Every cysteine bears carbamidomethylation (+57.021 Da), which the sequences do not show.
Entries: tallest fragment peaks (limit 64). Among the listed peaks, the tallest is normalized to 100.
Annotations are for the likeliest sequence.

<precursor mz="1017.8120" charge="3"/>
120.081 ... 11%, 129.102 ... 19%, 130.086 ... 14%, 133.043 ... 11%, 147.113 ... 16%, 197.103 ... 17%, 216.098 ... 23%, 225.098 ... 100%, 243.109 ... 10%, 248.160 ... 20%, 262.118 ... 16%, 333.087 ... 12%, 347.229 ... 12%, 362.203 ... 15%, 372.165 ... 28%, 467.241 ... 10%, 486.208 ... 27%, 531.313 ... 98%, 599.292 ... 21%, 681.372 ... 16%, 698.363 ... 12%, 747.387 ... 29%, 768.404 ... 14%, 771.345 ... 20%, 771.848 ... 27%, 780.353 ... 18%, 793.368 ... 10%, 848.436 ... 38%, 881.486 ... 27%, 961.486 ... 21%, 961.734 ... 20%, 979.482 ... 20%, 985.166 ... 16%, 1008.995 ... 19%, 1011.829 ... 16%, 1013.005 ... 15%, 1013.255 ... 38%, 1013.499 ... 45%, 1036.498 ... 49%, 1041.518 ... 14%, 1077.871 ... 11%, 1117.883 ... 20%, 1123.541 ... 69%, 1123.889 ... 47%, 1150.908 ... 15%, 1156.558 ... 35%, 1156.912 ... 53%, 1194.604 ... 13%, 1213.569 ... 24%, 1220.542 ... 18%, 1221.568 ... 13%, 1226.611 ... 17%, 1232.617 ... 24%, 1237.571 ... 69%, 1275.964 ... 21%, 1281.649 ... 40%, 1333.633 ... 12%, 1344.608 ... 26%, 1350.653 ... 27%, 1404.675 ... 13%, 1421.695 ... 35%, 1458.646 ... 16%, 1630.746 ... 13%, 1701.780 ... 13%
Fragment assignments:
147.113: y1
347.229: y3
531.313: y5
747.387: y7
848.436: y8
979.482: y9
1036.498: y10
1123.541: y11
1237.571: y12
1350.653: y13
1421.695: y14
467.241: b3
681.372: b5
768.404: b6
881.486: b7
1041.518: b8
1156.558: b9
1213.569: b10
1344.608: b11
1458.646: b12
780.353: b13^2
1630.746: b14
1701.780: b15
129.102: y1-18
130.086: y1-17
1220.542: y12-17
1333.633: y13-17
1404.675: y14-17
771.345: b13-18^2
771.848: b13-17^2
216.098: internal NT
333.087: internal CDG
120.081: imm(F)
133.043: imm(C(cam))
Top candidate: FYRTLSICDGMNTAALNSGMTSEPSSLK - very high, 99%
Molecular formula: C128H207N35O45S3
Mass error: -0.2 ppm
Share of listed intensity explained: 54%
Bond coverage: 21 of 27
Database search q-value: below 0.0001
Measured neutral mass: 3050.414 Da

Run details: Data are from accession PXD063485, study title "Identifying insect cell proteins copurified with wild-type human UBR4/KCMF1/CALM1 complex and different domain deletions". Sample organism: Trichoplusia ni. Digestion protease: trypsin. The mass spectrometer used was Orbitrap Exploris 480, with HCD as the fragmentation method.